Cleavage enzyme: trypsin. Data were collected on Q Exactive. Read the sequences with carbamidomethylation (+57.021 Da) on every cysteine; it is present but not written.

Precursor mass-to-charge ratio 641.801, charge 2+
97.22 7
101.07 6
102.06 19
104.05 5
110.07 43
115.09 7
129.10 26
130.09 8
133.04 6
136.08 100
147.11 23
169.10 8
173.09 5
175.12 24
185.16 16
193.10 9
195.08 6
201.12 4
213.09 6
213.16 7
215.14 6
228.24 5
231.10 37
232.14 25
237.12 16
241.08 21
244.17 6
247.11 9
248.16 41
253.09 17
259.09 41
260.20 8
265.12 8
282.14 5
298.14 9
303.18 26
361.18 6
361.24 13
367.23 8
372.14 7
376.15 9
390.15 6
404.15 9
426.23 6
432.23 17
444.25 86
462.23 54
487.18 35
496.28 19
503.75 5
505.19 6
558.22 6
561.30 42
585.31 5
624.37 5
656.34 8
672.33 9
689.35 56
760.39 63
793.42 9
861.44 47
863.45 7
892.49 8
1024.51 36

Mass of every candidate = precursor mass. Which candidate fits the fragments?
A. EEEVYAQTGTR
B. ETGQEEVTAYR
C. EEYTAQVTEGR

Candidate C: EEYTAQVTEGR. Number of matched b and y ions: 3 for A, 2 for B and 10 for C.

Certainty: 0.99
Fragment matches:
mz,ion
101.07,Imm-Q
102.06,a_1
136.08,Imm-Y
173.09,int. TA
175.12,y_1
201.12,int. VT
231.10,a_2
232.14,y_2
237.12,int. YT-CO
241.08,b_2-H2O
247.11,int. YT-H2O
259.09,b_2
265.12,int. YT
361.18,y_3
404.15,b_3-H2O
462.23,y_4
503.75,y_9-H2O++
505.19,b_4-H2O
561.30,y_5
672.33,y_6-NH3
689.35,y_6
760.39,y_7
861.44,y_8
1024.51,y_9